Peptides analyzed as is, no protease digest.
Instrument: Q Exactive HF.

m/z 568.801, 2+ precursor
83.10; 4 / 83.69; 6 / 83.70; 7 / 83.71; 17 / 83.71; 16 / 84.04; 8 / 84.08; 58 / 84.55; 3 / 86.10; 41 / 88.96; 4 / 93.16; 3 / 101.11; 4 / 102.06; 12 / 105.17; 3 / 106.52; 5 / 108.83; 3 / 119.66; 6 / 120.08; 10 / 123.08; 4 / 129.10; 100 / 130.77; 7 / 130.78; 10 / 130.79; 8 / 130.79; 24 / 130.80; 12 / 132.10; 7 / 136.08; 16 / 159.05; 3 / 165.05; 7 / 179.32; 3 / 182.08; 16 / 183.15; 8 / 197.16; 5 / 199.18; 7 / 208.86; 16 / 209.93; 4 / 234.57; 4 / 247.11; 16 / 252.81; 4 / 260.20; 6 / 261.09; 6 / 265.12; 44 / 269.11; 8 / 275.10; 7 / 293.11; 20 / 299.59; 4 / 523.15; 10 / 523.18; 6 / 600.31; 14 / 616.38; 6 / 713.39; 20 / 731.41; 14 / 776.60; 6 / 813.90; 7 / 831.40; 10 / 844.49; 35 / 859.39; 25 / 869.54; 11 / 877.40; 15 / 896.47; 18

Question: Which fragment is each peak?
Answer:
mz,ion
132.10,y1 +L
260.20,y2 +K
616.38,y5 +RAE
731.41,y6 +D
844.49,y7 +L
293.11,b2 +EY
877.40,b7
713.39,y6-18
275.10,b2-18
859.39,b7-18
102.06,a1
265.12,a2
84.04,imm. E-18
84.08,imm. K-17
86.10,imm. L/I
101.11,imm. K
136.08,imm. Y

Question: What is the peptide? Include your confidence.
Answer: EYLDRAEKL
How sure: 0.99

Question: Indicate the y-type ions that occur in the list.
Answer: y1, y2, y5, y6 and y7.